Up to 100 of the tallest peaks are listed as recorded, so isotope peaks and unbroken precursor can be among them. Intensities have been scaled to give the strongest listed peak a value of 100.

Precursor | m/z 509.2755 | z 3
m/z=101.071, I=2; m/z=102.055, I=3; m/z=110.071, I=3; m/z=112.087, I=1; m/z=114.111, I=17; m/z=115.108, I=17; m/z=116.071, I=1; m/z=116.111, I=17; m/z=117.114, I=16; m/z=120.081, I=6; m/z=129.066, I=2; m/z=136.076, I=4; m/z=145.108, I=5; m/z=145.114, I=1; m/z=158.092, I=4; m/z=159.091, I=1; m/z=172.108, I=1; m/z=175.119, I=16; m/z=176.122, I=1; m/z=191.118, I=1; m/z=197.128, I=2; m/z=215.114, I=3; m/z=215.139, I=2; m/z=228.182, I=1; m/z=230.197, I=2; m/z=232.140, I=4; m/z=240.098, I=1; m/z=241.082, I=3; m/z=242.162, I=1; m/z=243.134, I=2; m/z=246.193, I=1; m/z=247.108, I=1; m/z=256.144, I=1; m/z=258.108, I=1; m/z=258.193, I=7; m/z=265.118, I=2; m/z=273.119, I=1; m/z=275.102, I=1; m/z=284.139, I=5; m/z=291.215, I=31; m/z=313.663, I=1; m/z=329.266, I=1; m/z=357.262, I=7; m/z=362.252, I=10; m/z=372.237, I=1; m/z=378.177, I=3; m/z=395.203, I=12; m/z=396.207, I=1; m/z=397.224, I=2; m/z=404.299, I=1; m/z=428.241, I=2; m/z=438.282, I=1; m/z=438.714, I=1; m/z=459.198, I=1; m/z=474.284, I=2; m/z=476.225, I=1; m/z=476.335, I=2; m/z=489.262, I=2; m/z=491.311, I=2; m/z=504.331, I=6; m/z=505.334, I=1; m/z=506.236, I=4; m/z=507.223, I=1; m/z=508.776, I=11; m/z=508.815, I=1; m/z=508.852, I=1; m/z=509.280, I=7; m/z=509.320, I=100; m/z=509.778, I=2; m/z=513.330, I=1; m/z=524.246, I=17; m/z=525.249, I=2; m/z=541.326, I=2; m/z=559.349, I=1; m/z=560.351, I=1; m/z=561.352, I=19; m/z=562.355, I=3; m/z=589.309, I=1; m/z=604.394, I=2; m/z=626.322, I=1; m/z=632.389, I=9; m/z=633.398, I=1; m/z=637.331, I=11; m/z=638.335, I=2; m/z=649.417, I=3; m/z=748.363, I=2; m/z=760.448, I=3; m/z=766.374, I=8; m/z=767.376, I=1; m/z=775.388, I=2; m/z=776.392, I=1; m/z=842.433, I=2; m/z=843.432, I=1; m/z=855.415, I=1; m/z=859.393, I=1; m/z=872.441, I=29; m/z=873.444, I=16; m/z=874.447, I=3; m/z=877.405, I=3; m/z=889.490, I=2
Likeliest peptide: [+144.1021]-LVFGAQEIEYGR 0.99
PTMs: an iTRAQ 4-plex tag on the N-terminus | Molecular formula: C67[13C]3H108N17[15N]O20 | Theoretical neutral mass: 1524.8058 Da | Bond coverage: 11 of 11 | Protein: Acrosin (Acr, P23578) | Protein positions: 102-113 | Observed mass: 1524.805 Da | Order not fixed by the main ion series: none
Annotation:
175.119,y1
232.140,y2
395.203,y3
524.246,y4
637.331,y5
766.374,y6
258.193,b1
357.262,b2
504.331,b3
561.352,b4
632.389,b5
760.448,b6
889.490,b7
158.092,y1-NH3
215.114,y2-NH3
378.177,y3-NH3
506.236,y4-H2O
507.223,y4-NH3
748.363,y6-H2O
877.405,y7-NH3
438.714,y7-H2O^2
230.197,a1
329.266,a2
476.335,a3
604.394,a5
509.280,precursor^3
129.066,internal GA
215.139,internal EI-CO
240.098,internal QE-H2O
243.134,internal EI
258.108,internal QE
101.071,imm Q
102.055,imm E
112.087,imm R-NH3
120.081,imm F
136.076,imm Y
145.108,whole tag
114.111,reporter
115.108,reporter
116.111,reporter
117.114,reporter
176.122,y1 13C
396.207,y3 13C
505.334,b3 13C
525.249,y4 13C
562.355,b4 13C
633.398,b5 13C
638.335,y5 13C
767.376,y6 13C

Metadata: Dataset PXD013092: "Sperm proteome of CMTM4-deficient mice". The sample was sourced from Mus musculus. Sample details: material: sperm; itraq mix: Cmtm4 knockout and wild type. The enzyme used for digestion was trypsin. Instrument of acquisition: Q Exactive.